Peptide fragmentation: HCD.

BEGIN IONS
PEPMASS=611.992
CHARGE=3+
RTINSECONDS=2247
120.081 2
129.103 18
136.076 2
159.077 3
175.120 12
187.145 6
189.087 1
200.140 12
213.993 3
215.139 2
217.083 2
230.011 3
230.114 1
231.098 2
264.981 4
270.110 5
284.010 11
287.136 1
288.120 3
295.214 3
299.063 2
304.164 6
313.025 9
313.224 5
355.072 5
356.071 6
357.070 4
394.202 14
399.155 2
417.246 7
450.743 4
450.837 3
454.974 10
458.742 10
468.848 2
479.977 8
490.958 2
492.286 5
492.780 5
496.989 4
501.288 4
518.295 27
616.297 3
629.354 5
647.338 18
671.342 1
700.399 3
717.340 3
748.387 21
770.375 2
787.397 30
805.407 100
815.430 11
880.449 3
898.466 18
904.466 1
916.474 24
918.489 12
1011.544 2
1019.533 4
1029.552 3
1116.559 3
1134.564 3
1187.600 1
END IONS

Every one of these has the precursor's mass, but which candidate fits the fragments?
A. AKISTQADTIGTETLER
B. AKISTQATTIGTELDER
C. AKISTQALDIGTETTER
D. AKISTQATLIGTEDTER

Option A: AKISTQADTIGTETLER. Matched b and y ion counts: 18 for A, 7 for B, 7 for C and 7 for D.

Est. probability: 99%
Explained peaks: y(1) at 175.120; y(2) at 304.164; y(3) at 417.246; y(4) at 518.295; y(5) at 647.338; y(6) at 748.387; y(7) at 805.407; y(8) at 918.489; y(9) at 1019.533; y(10) at 1134.564; b(2) at 200.140; b(3) at 313.224; b(6) at 629.354; b(7) at 700.399; b(8) at 815.430; b(9) at 916.474; b(9)^2 at 458.742; b(10) at 1029.552; y(2)-17 at 287.136; y(7)-18 at 787.397; y(7)-18^2 at 394.202; y(8)-18^2 at 450.743; y(10)-18 at 1116.559; y(11)-18 at 1187.600; b(3)-18 at 295.214; b(9)-18 at 898.466; b(10)-18 at 1011.544; internal-GT at 159.077; internal-TI-28 at 187.145; internal-ST at 189.087; internal-TI at 215.139; internal-DT at 217.083; internal-TQ at 230.114; internal-TE at 231.098; internal-ADT-18 at 270.110; internal-ADT at 288.120